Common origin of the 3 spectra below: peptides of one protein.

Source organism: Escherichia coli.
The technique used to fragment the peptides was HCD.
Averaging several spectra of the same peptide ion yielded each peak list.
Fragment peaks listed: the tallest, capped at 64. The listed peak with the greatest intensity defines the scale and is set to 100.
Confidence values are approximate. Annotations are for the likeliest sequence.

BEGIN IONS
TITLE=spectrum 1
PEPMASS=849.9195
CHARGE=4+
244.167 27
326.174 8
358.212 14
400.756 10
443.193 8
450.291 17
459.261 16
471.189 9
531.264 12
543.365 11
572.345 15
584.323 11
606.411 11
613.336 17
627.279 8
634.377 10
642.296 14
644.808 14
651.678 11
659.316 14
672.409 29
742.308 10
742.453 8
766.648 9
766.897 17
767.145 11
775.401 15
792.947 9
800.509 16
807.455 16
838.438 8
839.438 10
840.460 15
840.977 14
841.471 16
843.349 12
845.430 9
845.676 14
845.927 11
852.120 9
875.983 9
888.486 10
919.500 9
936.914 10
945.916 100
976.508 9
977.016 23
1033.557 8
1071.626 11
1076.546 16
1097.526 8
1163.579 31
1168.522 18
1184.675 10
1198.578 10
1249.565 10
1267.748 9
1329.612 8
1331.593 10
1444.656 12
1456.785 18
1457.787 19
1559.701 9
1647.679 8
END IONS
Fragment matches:
int PID 326.17
y7^2+ 400.76
a4 443.19
y8^2+ 450.29
b4 471.19
y5 543.37
y17^3+ 584.32
y18^3+ 613.34
b6 627.28
y12^2+ 634.38
y19^3+ 651.68
y6 672.41
b7 742.31
y29^4+ 766.65
y29^4+ M+1 766.90
y29^4+ M+2 767.15
y7 800.51
y16^2+ 807.46
b8 843.35
precursor-H2O^4+ 845.43
precursor-NH3^4+ 845.68
precursor-NH3^4+ M+1 845.93
y24^3+ 852.12
y17^2+ 875.98
y18^2+ 919.50
y19^2+ 977.02
y20^2+ 1033.56
y10 1071.63
b11 1168.52
b24^2+ 1249.57
y12 1267.75
b12 1331.59
b14 1559.70
Candidate: MAMHGVDTPIDYLN(deam)SHGTSTPVGDVKELAAIR, firm

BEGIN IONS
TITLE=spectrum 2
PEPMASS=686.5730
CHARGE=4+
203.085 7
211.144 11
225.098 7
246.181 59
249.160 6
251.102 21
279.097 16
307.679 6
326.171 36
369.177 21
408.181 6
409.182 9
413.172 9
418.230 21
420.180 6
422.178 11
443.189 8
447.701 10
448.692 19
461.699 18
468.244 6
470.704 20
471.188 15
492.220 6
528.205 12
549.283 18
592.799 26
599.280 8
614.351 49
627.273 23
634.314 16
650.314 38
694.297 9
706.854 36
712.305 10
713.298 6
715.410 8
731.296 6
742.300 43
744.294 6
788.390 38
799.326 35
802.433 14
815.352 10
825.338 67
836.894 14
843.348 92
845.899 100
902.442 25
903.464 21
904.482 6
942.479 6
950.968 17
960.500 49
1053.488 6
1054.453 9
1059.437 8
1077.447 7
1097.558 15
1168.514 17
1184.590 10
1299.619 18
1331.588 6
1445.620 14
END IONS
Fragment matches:
b2 203.09
int PI 211.14
int SH 225.10
y2 246.18
int DY-CO 251.10
int DY 279.10
y6^2+ 307.68
int PID 326.17
int PVGD 369.18
int HGVD 409.18
b8-H2O^2+ 413.17
y4 418.23
b8^2+ 422.18
a4 443.19
b9-H2O^2+ 461.70
int PVGDV 468.24
b9^2+ 470.70
b4 471.19
b5 528.21
y11^2+ 549.28
y12^2+ 592.80
a6 599.28
y6 614.35
b6 627.27
y18^3+ 634.31
y13^2+ 650.31
y14^2+ 706.85
b7 742.30
y15^2+ 788.39
y8 802.43
b15-NH3^2+ 815.35
b8-H2O 825.34
y16-H2O^2+ 836.89
b8 843.35
y16^2+ 845.90
y17^2+ 902.44
y18^2+ 950.97
y10 960.50
b10 1053.49
y11 1097.56
b11 1168.51
y12 1184.59
y13 1299.62
b12 1331.59
Candidate: MAMHGVDTPIDYLN(deam)SHGTSTPVGDVK, firm

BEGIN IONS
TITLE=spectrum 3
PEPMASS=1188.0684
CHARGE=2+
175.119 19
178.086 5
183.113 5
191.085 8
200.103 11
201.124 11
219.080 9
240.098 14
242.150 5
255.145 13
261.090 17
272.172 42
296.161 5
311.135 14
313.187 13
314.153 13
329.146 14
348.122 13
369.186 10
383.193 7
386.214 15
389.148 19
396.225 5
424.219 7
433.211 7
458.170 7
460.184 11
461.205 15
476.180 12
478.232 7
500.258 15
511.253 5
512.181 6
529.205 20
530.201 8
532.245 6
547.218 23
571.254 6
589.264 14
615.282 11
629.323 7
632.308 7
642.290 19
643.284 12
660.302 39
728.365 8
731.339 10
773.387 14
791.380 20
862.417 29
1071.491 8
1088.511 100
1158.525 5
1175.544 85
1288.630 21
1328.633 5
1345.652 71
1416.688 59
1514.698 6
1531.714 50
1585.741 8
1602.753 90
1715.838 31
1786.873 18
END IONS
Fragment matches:
y1 175.12
b2-H2O 183.11
int SM-CO 191.09
int QA 200.10
b2 201.12
int SM 219.08
int AGL 242.15
y2-NH3 255.15
int ME 261.09
y2 272.17
int EQA-H2O 311.14
int QAI 313.19
b3-H2O 314.15
int EQA 329.15
int SME 348.12
y3-NH3 369.19
y3 386.21
int MEQ 389.15
a4 433.21
int MEQA 460.18
b4 461.21
int SMEQ 476.18
y4 500.26
b5-H2O 571.25
b5 589.26
a6 632.31
b6-H2O 642.29
b6-H2O M+1 643.28
b6 660.30
b7 773.39
y6 791.38
y7 862.42
y9-NH3 1071.49
y9 1088.51
y10-NH3 1158.53
y10 1175.54
y11 1288.63
y12-NH3 1328.63
y12 1345.65
y13 1416.69
y14-NH3 1514.70
y14 1531.71
y15 1602.75
y16 1715.84
y17 1786.87
Candidate: LSMEQAIADAGLSPEAYQNNPR, firm

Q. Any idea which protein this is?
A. 3-oxoacyl-[acyl-carrier-protein] synthase 1 (fabB, P0A953).

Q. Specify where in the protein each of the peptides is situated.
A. LSMEQAIADAGLSPEAYQNNPR (77-98), MAMHGVDTPIDYLNSHGTSTPVGDVK (283-308), MAMHGVDTPIDYLNSHGTSTPVGDVKELAAIR (283-314).

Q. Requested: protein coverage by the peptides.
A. 13%, that is 54 of 406 residues.